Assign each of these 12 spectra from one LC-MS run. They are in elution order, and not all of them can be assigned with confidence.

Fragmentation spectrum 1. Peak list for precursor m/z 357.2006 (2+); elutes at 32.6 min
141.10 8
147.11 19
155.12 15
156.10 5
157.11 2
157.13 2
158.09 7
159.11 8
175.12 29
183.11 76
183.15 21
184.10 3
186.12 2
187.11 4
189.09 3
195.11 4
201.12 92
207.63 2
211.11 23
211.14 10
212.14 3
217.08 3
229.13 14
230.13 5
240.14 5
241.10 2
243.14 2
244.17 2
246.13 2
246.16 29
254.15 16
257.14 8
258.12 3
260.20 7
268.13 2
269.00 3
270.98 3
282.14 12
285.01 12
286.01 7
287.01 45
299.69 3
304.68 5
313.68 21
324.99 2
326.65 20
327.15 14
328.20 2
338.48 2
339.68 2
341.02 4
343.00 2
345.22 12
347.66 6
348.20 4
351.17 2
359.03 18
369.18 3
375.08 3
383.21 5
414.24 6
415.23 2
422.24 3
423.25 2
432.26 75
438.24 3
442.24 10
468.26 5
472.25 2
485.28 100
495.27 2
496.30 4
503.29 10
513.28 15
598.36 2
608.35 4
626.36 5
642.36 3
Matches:
- D(-h2o)LASVAR (confidence 0.35)
- DLAS(-h2o)VAR (confidence 0.05)
- other (confidence 0.60)
Measured neutral mass: 712.387 Da
Peak labels (top candidate): {"y1-H2O": 157.11, "y1-NH3": 158.09, "int(SV-CO)": 159.11, "y1": 175.12, "a2": 183.11, "int(SV)": 187.11, "y4-H2O^2": 207.63, "b2": 211.11, "y2-NH3": 229.13, "y5-H2O^2": 243.14, "y2": 246.16, "a3": 254.15, "b3": 282.14, "y6-H2O^2": 299.69, "y3-NH3": 328.20, "y3": 345.22, "prec-H2O^2": 348.20, "b4-H2O": 351.17, "b4": 369.18, "y4-H2O": 414.24, "y4-NH3": 415.23, "y4": 432.26, "y5-H2O": 485.28, "y5": 503.29}

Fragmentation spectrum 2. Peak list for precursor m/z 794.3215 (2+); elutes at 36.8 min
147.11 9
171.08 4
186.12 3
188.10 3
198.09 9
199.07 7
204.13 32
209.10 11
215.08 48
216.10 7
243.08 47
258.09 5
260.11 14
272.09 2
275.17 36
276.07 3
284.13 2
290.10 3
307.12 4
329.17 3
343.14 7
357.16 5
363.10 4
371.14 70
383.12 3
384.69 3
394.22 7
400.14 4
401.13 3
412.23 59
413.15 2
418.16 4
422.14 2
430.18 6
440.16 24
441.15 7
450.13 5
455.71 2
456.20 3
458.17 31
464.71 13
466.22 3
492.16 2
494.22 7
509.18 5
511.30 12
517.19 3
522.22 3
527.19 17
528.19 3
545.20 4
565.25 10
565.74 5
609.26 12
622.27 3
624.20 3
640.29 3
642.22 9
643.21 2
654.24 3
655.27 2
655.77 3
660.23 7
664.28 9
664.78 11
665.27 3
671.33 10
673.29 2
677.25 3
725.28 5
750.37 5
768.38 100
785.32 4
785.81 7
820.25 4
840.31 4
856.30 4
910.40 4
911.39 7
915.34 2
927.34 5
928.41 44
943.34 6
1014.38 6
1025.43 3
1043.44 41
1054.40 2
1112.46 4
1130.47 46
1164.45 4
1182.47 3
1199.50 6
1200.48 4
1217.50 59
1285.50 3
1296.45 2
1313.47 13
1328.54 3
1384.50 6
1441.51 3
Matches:
- C(cam)VQ(-nh3)SSDC(cam)PC(cam)VHAGK (confidence 0.75)
- other (confidence 0.25)
Measured neutral mass: 1586.628 Da
Peak labels: {"y1": 147.11, "int(Q(-nh3)S-CO)": 171.08, "y2-H2O": 186.12, "int(Q(-nh3)S)": 199.07, "y2": 204.13, "int(HA)": 209.10, "int(C(cam)P)": 258.09, "b2": 260.11, "int(SSD-H2O)": 272.09, "y3": 275.17, "int(DC(cam))": 276.07, "int(SSD)": 290.10, "a3": 343.14, "int(PC(cam)V)": 357.16, "int(SDC(cam))": 363.10, "b3": 371.14, "y7^2": 384.69, "y4-H2O": 394.22, "int(Q(-nh3)SSD)": 401.13, "y4": 412.23, "a4": 430.18, "b4-H2O": 440.16, "int(SSDC(cam))": 450.13, "y8-NH3^2": 456.20, "b4": 458.17, "y8^2": 464.71, "int(PC(cam)VH)": 494.22, "y5": 511.30, "int(C(cam)PC(cam)V)": 517.19, "y9^2": 522.22, "b5-H2O": 527.19, "b5": 545.20, "int(PC(cam)VHA)": 565.25, "y10^2": 565.74, "y11^2": 609.26, "b6-H2O": 642.22, "y12-H2O^2": 655.77, "b6": 660.23, "y12^2": 664.78, "y6": 671.33, "y7": 768.38, "prec-H2O^2": 785.32, "prec-NH3^2": 785.81, "y8-NH3": 911.39, "y8": 928.41, "y9-H2O": 1025.43, "y9": 1043.44, "y10-H2O": 1112.46, "y10": 1130.47, "y11-H2O": 1199.50, "y11-NH3": 1200.48, "y11": 1217.50, "b11-NH3": 1296.45, "b11": 1313.47, "y12": 1328.54, "b12": 1384.50}

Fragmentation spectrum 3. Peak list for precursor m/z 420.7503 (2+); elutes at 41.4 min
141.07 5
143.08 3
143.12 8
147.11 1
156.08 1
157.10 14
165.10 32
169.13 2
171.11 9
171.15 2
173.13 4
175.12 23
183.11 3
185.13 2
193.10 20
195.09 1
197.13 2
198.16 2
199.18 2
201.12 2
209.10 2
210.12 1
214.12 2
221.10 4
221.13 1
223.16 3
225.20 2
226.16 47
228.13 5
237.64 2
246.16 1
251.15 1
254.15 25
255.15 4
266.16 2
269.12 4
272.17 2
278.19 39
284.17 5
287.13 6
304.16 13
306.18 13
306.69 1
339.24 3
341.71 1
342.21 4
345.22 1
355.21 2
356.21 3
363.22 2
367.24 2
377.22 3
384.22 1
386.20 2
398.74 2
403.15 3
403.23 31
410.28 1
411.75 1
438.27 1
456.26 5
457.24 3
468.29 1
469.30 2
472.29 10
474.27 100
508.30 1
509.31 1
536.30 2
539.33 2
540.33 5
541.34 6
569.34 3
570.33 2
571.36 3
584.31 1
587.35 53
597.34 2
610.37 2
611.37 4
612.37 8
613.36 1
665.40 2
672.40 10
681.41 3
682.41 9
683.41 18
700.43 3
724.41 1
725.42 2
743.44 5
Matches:
- GT(-h2o)LLAVER (confidence 0.90)
Mods: dehydration on T2
Elemental formula: C37H65N11O11
Theoretical neutral mass: 839.4865 Da
Explained intensity: 57%
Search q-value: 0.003
Species: Mus musculus
Measured neutral mass: 839.486 Da
Peak labels: {"b2": 141.07, "int(AV-CO)": 143.12, "int(T(-h2o)L-CO)": 169.13, "int(AV)": 171.11, "y1": 175.12, "int(LA)": 185.13, "int(T(-h2o)L)": 197.13, "a3": 226.16, "y4^2": 237.64, "b3": 254.15, "y2-NH3": 287.13, "y2": 304.16, "a4": 339.24, "y6-NH3^2": 342.21, "b4": 367.24, "y3-NH3": 386.20, "y3": 403.23, "a5": 410.28, "prec-H2O^2": 411.75, "b5": 438.27, "y4-H2O": 456.26, "y4-NH3": 457.24, "y4": 474.27, "y5-H2O": 569.34, "y5": 587.35, "y6-NH3": 683.41, "y6": 700.43}

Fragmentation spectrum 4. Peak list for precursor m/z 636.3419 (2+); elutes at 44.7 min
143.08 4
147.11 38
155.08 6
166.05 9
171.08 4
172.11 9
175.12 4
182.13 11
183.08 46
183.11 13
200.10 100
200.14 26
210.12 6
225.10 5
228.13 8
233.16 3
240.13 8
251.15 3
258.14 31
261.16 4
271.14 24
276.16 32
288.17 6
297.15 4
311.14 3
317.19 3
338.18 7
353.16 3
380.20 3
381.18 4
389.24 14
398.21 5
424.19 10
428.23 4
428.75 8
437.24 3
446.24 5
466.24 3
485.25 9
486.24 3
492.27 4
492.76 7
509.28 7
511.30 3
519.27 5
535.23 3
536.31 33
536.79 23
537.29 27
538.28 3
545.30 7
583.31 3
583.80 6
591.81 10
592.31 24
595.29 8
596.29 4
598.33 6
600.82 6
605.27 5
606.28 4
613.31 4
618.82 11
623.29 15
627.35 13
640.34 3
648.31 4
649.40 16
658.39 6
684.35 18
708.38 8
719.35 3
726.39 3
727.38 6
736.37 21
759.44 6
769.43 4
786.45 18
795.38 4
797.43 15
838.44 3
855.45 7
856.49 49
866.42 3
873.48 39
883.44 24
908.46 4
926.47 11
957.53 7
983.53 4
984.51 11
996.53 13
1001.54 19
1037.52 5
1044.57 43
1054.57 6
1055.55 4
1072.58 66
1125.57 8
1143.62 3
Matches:
- AQAQSHIFIEK (confidence 0.99)
Mods: none
Elemental formula: C57H90N16O17
Theoretical neutral mass: 1270.6670 Da
Explained intensity: 63%
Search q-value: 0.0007
Species: Mus musculus
Measured neutral mass: 1270.669 Da
Termini: one end was not made by the enzyme
Peak labels: {"y1": 147.11, "a2": 172.11, "b2-NH3": 183.08, "b2": 200.10, "int(SH)": 225.10, "int(IF-CO)": 233.16, "int(HI)": 251.15, "y2-H2O": 258.14, "int(IF)": 261.16, "b3": 271.14, "y2": 276.16, "int(SHI)": 338.18, "int(QSH)": 353.16, "y3": 389.24, "int(AQSH)": 424.19, "y7^2": 437.24, "int(QSHI)": 466.24, "int(SHIF)": 485.25, "y8-H2O^2": 492.27, "y8-NH3^2": 492.76, "int(HIFI)": 511.30, "y4": 536.31, "y9^2": 536.79, "y10-H2O^2": 591.81, "y10-NH3^2": 592.31, "a6": 595.29, "y10^2": 600.82, "b6": 623.29, "y5": 649.40, "a7": 708.38, "b7-NH3": 719.35, "b7": 736.37, "y6-NH3": 769.43, "y6": 786.45, "a8": 855.45, "b8-NH3": 866.42, "y7": 873.48, "b8": 883.44, "y8-H2O": 983.53, "y8-NH3": 984.51, "b9": 996.53, "y8": 1001.54, "y9-H2O": 1054.57, "y9-NH3": 1055.55, "y9": 1072.58, "b10": 1125.57}

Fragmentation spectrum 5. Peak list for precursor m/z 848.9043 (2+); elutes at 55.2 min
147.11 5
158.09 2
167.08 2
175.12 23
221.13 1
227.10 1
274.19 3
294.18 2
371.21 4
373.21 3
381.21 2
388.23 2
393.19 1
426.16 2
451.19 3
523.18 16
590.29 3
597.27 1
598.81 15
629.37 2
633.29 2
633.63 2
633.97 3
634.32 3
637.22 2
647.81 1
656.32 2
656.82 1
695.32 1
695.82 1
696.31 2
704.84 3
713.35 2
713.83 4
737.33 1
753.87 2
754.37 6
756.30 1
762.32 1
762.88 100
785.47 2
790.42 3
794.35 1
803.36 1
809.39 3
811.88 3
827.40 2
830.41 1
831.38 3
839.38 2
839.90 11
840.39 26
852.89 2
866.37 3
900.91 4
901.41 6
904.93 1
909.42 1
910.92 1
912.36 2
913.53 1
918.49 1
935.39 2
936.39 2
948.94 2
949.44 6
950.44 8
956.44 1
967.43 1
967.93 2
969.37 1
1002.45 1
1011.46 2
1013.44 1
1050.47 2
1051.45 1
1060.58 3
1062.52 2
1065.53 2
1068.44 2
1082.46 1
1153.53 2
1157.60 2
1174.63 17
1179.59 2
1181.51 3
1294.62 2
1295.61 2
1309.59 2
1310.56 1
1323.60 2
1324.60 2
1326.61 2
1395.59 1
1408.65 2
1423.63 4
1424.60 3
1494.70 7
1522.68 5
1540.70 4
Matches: unknown
Measured neutral mass: 1695.794 Da

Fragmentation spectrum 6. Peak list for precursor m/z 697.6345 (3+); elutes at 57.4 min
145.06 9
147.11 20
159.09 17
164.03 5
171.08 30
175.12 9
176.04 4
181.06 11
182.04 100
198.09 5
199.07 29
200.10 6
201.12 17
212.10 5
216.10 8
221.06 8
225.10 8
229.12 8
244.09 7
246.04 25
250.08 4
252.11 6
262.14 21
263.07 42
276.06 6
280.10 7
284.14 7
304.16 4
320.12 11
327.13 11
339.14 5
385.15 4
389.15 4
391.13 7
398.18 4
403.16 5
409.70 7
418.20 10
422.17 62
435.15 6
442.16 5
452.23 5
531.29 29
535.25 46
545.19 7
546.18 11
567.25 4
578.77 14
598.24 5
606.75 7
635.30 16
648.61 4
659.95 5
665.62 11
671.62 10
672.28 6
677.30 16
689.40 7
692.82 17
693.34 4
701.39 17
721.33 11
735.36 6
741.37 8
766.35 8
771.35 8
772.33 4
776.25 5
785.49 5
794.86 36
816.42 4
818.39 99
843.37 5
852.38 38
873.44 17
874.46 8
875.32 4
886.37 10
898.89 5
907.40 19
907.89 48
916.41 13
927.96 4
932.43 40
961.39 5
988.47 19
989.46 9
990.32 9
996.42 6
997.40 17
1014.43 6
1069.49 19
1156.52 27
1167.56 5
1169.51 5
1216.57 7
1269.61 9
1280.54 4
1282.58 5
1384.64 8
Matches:
- N(deam)GEGDAC(cam)AVDIDGDGILNER (confidence 0.85)
- other (confidence 0.15)
Mods: deamidation on N1 and carbamidomethylation on C7
Elemental formula: C82H131N25O37S
Theoretical neutral mass: 2089.8858 Da
Explained intensity: 10%
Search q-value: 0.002
Species: Mus musculus
Measured neutral mass: 2089.882 Da
Peak labels: {"a2": 145.06, "y1": 175.12, "y2": 304.16, "y3": 418.20, "y4": 531.29, "y6": 701.39, "b8": 776.25, "y7": 816.42, "y8": 873.44, "b9": 875.32, "y9": 988.47, "y11": 1216.57}

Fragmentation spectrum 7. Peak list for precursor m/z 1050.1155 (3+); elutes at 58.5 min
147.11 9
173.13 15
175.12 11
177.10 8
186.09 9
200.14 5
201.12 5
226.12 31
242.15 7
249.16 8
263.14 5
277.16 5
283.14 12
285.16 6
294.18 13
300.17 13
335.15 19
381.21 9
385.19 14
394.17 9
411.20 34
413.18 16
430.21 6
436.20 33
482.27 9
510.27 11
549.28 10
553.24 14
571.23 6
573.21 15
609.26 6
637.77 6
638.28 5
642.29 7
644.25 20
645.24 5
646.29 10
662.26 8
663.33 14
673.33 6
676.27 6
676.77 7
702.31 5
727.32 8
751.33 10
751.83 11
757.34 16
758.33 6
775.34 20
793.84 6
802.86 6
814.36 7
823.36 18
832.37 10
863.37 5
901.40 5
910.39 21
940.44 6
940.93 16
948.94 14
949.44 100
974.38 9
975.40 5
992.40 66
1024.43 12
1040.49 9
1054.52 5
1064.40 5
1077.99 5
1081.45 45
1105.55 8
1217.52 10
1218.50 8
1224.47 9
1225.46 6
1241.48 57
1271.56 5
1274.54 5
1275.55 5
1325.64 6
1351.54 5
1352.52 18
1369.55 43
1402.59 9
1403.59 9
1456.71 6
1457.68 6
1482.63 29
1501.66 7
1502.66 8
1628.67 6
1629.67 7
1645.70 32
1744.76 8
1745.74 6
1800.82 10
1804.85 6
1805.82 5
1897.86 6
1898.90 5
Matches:
- EPGFC(cam)ALGC(cam)PQGQVYLQC(cam)GNSC(cam)NLTC(cam)R with an M+2 precursor (confidence 0.99)
Mods: carbamidomethylation on C5, carbamidomethylation on C9, carbamidomethylation on C18, carbamidomethylation on C22 and carbamidomethylation on C26
Elemental formula: C128H200N40O43S5
Theoretical neutral mass: 3145.3297 Da
Explained intensity: 62%
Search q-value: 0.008
Species: Mus musculus
Measured neutral mass: 3147.325 Da (M+2 peak)
Peak labels: {"y1": 175.12, "int(QG)": 186.09, "int(PQ)": 226.12, "int(LQ)": 242.15, "int(YL-CO)": 249.16, "int(VY)": 263.14, "int(YL)": 277.16, "int(PQG)": 283.14, "int(GQV)": 285.16, "y2": 335.15, "int(PQGQ)": 411.20, "b4-H2O": 413.18, "y3": 436.20, "int(PQGQV)": 510.27, "y4": 549.28, "b5-H2O": 573.21, "b6-H2O": 644.25, "y5-NH3": 646.29, "b6": 662.26, "y5": 663.33, "int(PQGQVY)": 673.33, "y11-H2O^2": 676.27, "y11-NH3^2": 676.77, "b7-H2O": 757.34, "b7": 775.34, "b8-H2O": 814.36, "y6": 823.36, "b8": 832.37, "y7": 910.39, "b9-H2O": 974.38, "b9": 992.40, "y8": 1024.43, "y9": 1081.45, "b11": 1217.52, "y10": 1241.48, "b12": 1274.54, "b12 isotope": 1275.55, "y11-H2O": 1351.54, "y11-NH3": 1352.52, "y11": 1369.55, "b13": 1402.59, "b13 isotope": 1403.59, "y12": 1482.63, "b14": 1501.66, "b14 isotope": 1502.66, "y13-NH3": 1628.67, "y13-NH3 isotope": 1629.67, "y13": 1645.70, "y14": 1744.76}

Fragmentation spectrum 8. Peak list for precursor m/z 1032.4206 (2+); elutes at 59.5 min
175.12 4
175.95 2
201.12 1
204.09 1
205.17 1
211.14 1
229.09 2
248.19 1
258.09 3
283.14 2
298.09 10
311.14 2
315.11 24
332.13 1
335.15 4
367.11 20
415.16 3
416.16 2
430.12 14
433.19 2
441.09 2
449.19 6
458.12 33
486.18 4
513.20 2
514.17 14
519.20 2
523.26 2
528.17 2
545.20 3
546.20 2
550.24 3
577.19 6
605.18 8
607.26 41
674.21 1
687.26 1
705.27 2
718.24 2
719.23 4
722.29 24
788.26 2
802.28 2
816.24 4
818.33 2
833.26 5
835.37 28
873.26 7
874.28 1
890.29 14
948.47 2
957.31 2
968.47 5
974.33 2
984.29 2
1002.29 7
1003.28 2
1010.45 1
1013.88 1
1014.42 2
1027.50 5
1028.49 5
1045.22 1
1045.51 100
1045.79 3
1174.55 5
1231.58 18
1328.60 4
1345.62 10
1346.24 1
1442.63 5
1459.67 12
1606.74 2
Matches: none found
Measured neutral mass: 2062.827 Da

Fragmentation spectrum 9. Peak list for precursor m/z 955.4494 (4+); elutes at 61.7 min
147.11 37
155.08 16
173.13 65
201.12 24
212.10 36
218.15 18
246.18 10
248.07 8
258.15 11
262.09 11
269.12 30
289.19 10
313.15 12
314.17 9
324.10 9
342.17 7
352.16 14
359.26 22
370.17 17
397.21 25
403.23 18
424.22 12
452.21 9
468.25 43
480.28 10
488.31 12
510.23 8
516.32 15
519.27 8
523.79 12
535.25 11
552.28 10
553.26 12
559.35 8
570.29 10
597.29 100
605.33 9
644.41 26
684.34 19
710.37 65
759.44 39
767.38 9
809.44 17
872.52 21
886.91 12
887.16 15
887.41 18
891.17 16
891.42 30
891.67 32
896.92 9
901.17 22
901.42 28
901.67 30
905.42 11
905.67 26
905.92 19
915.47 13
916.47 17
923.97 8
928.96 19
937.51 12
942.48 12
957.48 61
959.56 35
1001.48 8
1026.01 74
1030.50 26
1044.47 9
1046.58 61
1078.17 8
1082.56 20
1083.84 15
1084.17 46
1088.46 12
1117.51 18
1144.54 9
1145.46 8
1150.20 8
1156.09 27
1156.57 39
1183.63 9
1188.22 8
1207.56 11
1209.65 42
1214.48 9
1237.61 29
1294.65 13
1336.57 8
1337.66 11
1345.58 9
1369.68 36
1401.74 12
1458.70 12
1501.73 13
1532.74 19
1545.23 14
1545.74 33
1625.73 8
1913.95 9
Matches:
- SLGPNTC(cam)SSN(-nh3)GSSLYFIHGPNLYC(cam)YSSIDKLNAAK (confidence 0.65)
- SLGPN(-nh3)TC(cam)SSNGSSLYFIHGPNLYC(cam)YSSIDKLNAAK (confidence 0.05)
- other (confidence 0.30)
Measured neutral mass: 3817.768 Da
Peak labels (top candidate): {"y1": 147.11, "int(GP)": 155.08, "a2": 173.13, "b2": 201.12, "int(PN)": 212.10, "y2": 218.15, "int(C(cam)S)": 248.07, "b3": 258.15, "int(TC(cam))": 262.09, "int(GPN)": 269.12, "y3": 289.19, "int(PNT)": 313.15, "int(YC(cam))": 324.10, "int(GPNT)": 370.17, "y4": 403.23, "int(LYF)": 424.22, "b5-NH3": 452.21, "y9^2": 480.28, "y5": 516.32, "y10^2": 523.79, "b6-H2O": 552.28, "b6-NH3": 553.26, "b6": 570.29, "y11^2": 605.33, "y6": 644.41, "y18^3": 684.34, "y7": 759.44, "y8": 872.52, "y32^4": 891.17, "y32^4 isotope": 891.42, "y32^4 2nd isotope": 891.67, "y33^4": 905.42, "y33^4 isotope": 905.67, "y33^4 2nd isotope": 905.92, "y16^2": 928.96, "y17^2": 957.48, "y9": 959.56, "y27^3": 1001.48, "y18^2": 1026.01, "y28^3": 1030.50, "y10": 1046.58, "y19^2": 1082.56, "y29^3": 1083.84, "y29^3 isotope": 1084.17, "y30^3": 1117.51, "b12": 1145.46, "y20^2": 1156.09, "y11": 1209.65, "b13-H2O": 1214.48, "y21^2": 1237.61, "y23^2": 1337.66, "b14": 1345.58, "y12": 1369.68, "y27^2": 1501.73, "y13": 1532.74, "y28^2": 1545.23, "y28^2 isotope": 1545.74, "y17": 1913.95}

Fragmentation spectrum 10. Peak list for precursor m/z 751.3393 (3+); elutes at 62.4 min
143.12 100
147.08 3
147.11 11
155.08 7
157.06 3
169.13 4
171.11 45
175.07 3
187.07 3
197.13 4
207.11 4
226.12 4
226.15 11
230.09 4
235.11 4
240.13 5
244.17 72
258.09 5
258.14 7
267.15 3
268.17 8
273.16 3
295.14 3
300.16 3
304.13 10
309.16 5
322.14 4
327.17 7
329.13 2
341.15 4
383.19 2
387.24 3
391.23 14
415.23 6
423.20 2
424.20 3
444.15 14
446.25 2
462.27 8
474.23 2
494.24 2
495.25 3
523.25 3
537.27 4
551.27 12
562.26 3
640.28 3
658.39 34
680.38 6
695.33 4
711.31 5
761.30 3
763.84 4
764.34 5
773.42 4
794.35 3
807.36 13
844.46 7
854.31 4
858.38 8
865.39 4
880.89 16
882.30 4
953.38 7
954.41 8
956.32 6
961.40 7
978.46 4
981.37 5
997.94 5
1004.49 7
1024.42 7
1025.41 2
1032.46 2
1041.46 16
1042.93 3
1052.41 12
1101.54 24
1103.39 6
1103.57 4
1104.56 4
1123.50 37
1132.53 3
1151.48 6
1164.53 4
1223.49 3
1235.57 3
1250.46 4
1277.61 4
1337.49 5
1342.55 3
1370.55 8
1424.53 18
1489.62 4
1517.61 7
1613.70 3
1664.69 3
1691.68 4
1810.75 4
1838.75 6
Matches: unidentified
Measured neutral mass: 2250.996 Da

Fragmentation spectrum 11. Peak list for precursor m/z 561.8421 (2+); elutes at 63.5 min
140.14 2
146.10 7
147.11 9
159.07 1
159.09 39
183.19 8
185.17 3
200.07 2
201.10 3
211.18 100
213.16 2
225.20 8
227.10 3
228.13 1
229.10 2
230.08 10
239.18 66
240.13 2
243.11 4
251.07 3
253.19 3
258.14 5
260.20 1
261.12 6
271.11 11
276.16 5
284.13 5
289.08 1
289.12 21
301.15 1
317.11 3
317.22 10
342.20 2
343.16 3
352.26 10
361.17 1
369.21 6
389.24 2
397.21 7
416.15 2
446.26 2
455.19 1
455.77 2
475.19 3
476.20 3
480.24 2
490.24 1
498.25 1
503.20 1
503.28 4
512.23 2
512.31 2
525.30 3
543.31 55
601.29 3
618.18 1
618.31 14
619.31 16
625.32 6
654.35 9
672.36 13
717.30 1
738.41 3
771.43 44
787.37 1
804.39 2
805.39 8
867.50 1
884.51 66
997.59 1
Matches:
- (+26)-VLIVEPEGIK (confidence 0.85)
- other (confidence 0.15)
Mods: an acetaldehyde adduct on the N-terminus
Theoretical neutral mass: 1121.6696 Da
Explained intensity: 63%
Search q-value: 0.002
Measured neutral mass: 1121.670 Da
Peak labels: {"y1": 147.11, "int(IV-CO)": 185.17, "a2": 211.18, "int(IV)": 213.16, "int(EP)": 227.10, "b2": 239.18, "y2": 260.20, "int(PEG)": 284.13, "y3": 317.22, "int(IVE)": 342.20, "b3": 352.26, "int(PEGI)": 397.21, "y4": 446.26, "y5-H2O": 525.30, "y5": 543.31, "y6-H2O": 654.35, "y6": 672.36, "y7": 771.43, "y8": 884.51, "y9": 997.59}

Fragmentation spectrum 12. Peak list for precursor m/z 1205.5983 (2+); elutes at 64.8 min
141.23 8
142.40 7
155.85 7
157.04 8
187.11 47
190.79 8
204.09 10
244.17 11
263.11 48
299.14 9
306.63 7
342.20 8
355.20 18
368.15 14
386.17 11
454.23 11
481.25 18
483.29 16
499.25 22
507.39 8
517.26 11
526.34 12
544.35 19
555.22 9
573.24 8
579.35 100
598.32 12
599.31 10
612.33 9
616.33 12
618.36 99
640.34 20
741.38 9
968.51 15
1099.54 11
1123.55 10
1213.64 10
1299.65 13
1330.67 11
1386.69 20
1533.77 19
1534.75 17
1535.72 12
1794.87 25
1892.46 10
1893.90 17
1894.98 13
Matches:
- SAGTSLVNFFSSLMNLEEKPAPA (confidence 0.99)
Mods: none
Elemental formula: C107H168N26O35S
Theoretical neutral mass: 2409.1886 Da
Explained intensity: 34%
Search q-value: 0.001
Species: Mus musculus
Measured neutral mass: 2409.182 Da
Termini: one end was not made by the enzyme
Peak labels: {"y2": 187.11, "b4-H2O": 299.14, "y4": 355.20, "b5-H2O": 386.17, "y5": 483.29, "b6-H2O": 499.25, "b6": 517.26, "b7-H2O": 598.32, "y6": 612.33, "b7": 616.33, "y7": 741.38, "y9": 968.51, "y10": 1099.54, "y12": 1299.65, "y13": 1386.69, "y14": 1533.77, "y16": 1794.87}

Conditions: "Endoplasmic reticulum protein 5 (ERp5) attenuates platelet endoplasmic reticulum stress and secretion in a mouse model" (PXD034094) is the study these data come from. The sample analysed here came from Mus musculus. The sample: genotype: wild type; material: platelet releasate; treatment: thrombin 0.5 U/ml; time: 5 min; sex: male. Enzyme: trypsin. Data were collected with HCD fragmentation on Q Exactive HF.